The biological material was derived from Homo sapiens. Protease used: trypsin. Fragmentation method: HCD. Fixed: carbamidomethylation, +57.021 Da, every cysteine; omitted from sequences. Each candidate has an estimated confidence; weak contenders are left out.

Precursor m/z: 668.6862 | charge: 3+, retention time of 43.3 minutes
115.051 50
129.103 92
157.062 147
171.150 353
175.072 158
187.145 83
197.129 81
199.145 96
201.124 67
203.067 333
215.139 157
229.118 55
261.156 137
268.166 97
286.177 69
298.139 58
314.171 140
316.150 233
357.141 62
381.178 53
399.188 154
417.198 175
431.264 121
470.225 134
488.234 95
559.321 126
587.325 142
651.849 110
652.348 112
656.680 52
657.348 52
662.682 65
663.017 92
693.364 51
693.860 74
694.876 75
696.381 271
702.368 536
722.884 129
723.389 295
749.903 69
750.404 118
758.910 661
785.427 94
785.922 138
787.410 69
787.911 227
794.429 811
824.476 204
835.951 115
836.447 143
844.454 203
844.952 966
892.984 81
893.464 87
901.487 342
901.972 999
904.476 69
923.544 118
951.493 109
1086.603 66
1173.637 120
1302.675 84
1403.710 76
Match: SDLTALTESYVKHQGLNK
Confidence in the match: 99%
Could also be: -
PTMs: none
Formula: C87H142N24O30
Monoisotopic mass: 2003.0324 Da
Share of listed intensity explained: 71%
From protein: Ciliary neurotrophic factor (CNTF, P26441)
Measured neutral mass: 2003.037 Da
Peaks accounted for: 261.16 = y2+ +NK, 431.26 = y4+ +GL, 559.32 = y5+ +Q, 696.38 = y6+ +H, 824.48 = y7+ +K, 923.54 = y8+ +V, 1086.60 = y9+ +Y, 1173.64 = y10+ +S, 587.33 = y10++, 1302.68 = y11+ +E, 651.85 = y11++, 758.91 = y13++ +LT, 794.43 = y14++ +A, 844.95 = y15++ +T, 901.49 = y16++ +L, 203.07 = b2+ +SD, 316.15 = b3+ +L, 417.20 = b4+ +T, 488.23 = b5+ +A, 702.37 = b7+ +LT, 129.10 = y1-H2O+, 693.36 = y12-H2O++, 693.86 = y12-NH3++, 749.90 = y13-H2O++, 750.40 = y13-NH3++, 785.43 = y14-H2O++, 785.92 = y14-NH3++, 835.95 = y15-H2O++, 836.45 = y15-NH3++, 892.98 = y16-NH3++, 298.14 = b3-H2O+, 399.19 = b4-H2O+, 470.23 = b5-H2O+, 175.07 = a2+, 662.68 = p-H2O+++, 663.02 = p-NH3+++, 187.15 = int LT-CO, 197.13 = int LT-H2O, 201.12 = int DL-CO, 215.14 = int LT, 229.12 = int DL, 268.17 = int LTA-H2O, 286.18 = int LTA, 652.35 = y11++ isotope